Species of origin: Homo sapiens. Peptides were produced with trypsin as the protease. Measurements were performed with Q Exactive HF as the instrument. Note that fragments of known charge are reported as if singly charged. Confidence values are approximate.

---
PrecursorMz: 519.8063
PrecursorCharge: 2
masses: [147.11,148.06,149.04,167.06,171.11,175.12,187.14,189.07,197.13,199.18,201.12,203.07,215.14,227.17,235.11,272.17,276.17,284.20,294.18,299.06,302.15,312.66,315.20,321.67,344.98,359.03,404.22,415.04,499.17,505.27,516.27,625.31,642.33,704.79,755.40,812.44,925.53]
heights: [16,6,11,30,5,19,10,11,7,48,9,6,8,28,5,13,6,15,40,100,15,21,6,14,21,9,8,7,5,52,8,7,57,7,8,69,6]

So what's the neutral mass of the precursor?
That works out to 1037.598 Da: (m/z − 1.00728) × 2.

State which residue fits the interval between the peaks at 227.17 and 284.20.
They sit 57.03 apart, and that matches glycine (G) (residue mass 57.02).

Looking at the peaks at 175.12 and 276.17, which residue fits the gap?
Observed difference: 101.05. Matching residue: threonine (T). Residue mass: 101.05.

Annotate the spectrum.
812.44 y7, 642.33 y5, 505.27 y4, 199.18 a2, 227.17 b2, 312.66 y5-H2O++, 175.12 y1, 284.20 b3, 321.67 y5++, 404.22 y3, 755.40 y6, 625.31 y5-NH3, 925.53 y8, 276.17 y2, 171.11 LG internal

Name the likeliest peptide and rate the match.
1. LLGIHTQTR, 99%

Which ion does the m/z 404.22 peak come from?
m/z 404.22 is identified as y3, representing the last 3 residues (QTR), charge 1+.

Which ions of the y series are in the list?
y1, y2, y3, y4, y5, y6, y7 and y8.